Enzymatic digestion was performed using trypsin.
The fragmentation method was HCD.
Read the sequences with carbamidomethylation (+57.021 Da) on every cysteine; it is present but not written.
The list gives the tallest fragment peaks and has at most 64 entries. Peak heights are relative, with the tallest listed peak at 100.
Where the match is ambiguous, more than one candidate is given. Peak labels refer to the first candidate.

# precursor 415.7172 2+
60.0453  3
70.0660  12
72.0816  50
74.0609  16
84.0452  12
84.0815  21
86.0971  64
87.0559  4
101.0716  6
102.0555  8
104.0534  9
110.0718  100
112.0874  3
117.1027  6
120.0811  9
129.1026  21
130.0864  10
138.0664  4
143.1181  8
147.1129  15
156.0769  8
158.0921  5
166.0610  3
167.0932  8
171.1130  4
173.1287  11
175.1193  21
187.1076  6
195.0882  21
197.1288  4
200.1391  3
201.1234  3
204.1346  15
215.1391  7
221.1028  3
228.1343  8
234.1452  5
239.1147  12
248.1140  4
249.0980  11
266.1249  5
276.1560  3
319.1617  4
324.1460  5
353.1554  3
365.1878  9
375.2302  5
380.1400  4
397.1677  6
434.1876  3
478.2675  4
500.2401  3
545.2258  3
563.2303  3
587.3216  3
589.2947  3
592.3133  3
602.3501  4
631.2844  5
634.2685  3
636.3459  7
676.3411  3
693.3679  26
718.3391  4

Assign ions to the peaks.
175.1193: y1; 375.2302: y3; 636.3459: y5; 693.3679: y6; 195.0882: b2; 158.0921: y1-NH3; 676.3411: y6-NH3; 324.1460: b3-H2O; 167.0932: a2; 173.1287: int. SI-CO; 201.1234: int. SI; 60.0453: immonium S; 86.0971: immonium L/I; 87.0559: immonium N; 110.0718: immonium H; 112.0874: immonium R-NH3; 120.0811: immonium F

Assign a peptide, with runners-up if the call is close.
HGFNSIR
Confidence: 95%
Further peaks fit a co-eluting peptide: QHMLTAEDDGK (3+, m/z 415.52): 147.1129: y1; 204.1346: y2; 266.1249: b2; 319.1617: y3; 397.1677: b3; 434.1876: y4; 563.2303: y5; 634.2685: y6